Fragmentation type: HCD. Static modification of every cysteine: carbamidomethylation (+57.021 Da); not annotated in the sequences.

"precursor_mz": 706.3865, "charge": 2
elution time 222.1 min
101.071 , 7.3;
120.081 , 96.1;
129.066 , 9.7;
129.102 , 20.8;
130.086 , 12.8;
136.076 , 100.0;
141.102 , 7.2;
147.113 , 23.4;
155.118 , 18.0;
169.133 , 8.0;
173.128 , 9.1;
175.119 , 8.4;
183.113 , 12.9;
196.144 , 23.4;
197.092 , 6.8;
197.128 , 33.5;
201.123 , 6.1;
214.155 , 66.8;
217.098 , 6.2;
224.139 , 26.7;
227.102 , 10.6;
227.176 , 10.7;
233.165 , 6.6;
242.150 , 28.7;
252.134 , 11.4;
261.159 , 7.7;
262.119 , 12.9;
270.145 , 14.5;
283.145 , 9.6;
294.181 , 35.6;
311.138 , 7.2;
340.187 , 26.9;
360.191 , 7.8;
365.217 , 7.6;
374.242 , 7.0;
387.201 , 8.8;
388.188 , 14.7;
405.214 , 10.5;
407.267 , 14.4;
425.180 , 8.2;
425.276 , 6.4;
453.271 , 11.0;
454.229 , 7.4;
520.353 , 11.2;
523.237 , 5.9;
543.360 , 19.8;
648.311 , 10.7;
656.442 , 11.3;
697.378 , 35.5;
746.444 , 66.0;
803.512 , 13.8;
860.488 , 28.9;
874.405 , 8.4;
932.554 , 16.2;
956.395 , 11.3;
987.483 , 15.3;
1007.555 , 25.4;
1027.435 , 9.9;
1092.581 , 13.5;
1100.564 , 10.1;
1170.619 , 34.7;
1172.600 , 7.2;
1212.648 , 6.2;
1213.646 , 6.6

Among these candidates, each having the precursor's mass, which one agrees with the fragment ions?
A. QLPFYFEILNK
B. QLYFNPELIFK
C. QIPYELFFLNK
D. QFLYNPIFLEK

Candidate B.

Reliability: 0.99
Ion assignments:
- imm. Y, 136.076
- imm. F, 120.081
- a2, 214.155
- y6, 746.444
- y2, 294.181
- parent-H2O²⁺, 697.378
- y9, 1170.619
- y7, 860.488
- b2, 242.150
- int. PEL, 340.187
- b2-H2O, 224.139
- y8, 1007.555
- y1, 147.113
- y1-H2O, 129.102
- b3-NH3, 388.188
- y3, 407.267
- int. FN, 262.119
- y1-NH3, 130.086
- y4, 520.353
- int. PELI, 453.271
- int. LI, 227.176
- b5-H2O, 648.311
- int. PE, 227.102
- b3, 405.214
- int. YF-CO, 283.145
- b3-H2O, 387.201
- b7-H2O, 874.405
- int. YFN, 425.180
- int. IF, 261.159
- int. NPEL, 454.229
- a1, 101.071
- int. YF, 311.138
- int. LIF, 374.242
- int. IF-CO, 233.165
Probably mixed in: SSFCEFIGVLVR [z=2] - y1 175.119, y5 543.360, y6 656.442, y7 803.512, y8 932.554, y9 1092.581